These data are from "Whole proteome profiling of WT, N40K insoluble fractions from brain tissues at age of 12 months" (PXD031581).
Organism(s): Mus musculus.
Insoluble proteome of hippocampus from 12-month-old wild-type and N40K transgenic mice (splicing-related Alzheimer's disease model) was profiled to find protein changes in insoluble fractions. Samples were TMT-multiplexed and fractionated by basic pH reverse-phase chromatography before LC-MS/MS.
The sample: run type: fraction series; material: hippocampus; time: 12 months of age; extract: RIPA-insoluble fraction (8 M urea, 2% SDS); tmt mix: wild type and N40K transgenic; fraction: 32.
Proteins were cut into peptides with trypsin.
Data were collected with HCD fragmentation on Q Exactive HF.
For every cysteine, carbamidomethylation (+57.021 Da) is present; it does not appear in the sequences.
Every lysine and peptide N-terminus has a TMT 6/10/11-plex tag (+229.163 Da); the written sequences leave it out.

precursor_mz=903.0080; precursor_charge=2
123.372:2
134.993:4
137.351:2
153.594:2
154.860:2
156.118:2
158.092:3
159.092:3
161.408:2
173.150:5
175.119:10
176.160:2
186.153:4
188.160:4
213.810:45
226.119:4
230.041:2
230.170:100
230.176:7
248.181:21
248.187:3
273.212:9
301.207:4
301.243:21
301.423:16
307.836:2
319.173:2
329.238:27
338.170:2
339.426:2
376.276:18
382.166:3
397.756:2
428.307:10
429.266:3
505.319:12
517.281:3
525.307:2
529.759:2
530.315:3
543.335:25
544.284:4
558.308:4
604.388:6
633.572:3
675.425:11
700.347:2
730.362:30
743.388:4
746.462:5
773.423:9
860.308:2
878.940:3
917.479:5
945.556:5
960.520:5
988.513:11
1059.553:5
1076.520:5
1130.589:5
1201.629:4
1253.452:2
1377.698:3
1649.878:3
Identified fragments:
- 376.276: y1
- 505.319: y2
- 604.388: y3
- 675.425: y4
- 746.462: y5
- 945.556: y8
- 1377.698: y12
- 329.238: b1
- 428.307: b2
- 543.335: b3
- 773.423: b5
- 917.479: b7
- 988.513: b8
- 1059.553: b9
- 1130.589: b10
- 1201.629: b11
- 301.243: a1
- 960.520: a8
- 230.170: intact tag
Best match: VVDTESGAAAAVEK
P(correct): 0.99
Runners-up: none
Precursor mass error: +1.7 ppm
Intensity explained: 53%
Bond coverage: 12 of 13
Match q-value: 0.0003
Protein: DNA (cytosine-5)-methyltransferase 1 (Dnmt1, P13864)
Position in protein: 203-216
Taxon: Mus musculus
Neutral mass: 1804.001 Da
Probably mixed in: AAGEGQFADWPQGSR, charge 2, m/z 903.44; its peaks: y1 175.119, y3 319.173, b3 429.266, y5 544.284, b4 558.308, y6 730.362, b6 743.388, b9 1076.520